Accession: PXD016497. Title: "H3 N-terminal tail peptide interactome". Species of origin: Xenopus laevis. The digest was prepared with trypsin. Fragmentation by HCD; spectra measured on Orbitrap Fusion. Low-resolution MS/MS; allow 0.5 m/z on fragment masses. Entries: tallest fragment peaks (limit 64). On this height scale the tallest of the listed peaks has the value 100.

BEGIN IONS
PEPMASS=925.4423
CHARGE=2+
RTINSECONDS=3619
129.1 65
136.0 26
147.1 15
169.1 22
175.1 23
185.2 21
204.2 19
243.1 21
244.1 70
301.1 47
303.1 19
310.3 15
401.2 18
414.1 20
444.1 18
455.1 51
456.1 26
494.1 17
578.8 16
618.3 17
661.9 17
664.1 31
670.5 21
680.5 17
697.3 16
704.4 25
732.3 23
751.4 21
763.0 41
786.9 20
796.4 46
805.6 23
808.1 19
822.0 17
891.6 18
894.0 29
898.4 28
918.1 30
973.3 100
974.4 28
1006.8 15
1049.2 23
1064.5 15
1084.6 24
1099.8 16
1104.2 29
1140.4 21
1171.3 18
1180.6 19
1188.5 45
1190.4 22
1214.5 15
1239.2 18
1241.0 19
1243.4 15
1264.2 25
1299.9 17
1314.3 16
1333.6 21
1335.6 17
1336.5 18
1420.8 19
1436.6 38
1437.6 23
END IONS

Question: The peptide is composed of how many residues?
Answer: Residues: 17.

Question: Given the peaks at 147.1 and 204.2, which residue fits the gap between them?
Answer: Measured gap 57.1 versus residue mass 57.0: a match to glycine (G).

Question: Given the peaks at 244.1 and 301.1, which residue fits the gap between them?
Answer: That is a gap of 57.0, so it matches glycine (G) (residue mass 57.0).

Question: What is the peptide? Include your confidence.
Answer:
1. NEGITFSQPLVEDDTGK, 99%

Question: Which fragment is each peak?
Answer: 973.3 is y9, 244.1 is b2, 129.1 is y1-H2O, 301.1 is b3, 1188.5 is y11, 763.0 is y7, 1436.6 is y13, 664.1 is y6, 1437.6 is y13 isotope, 732.3 is b7-NH3, 414.1 is b4, 204.2 is y2, 1336.5 is y12 isotope, 1335.6 is y12, 147.1 is y1

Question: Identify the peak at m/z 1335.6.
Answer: The peak at m/z 1335.6 is the ion y12, which here means the last 12 residues (FSQPLVEDDTGK), charge 1+.

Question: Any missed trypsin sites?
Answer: Zero.

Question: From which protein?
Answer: Protein downstream neighbor of son homolog (donson, Q5U4U4), residues 326 to 342 (shared; other genes: 2).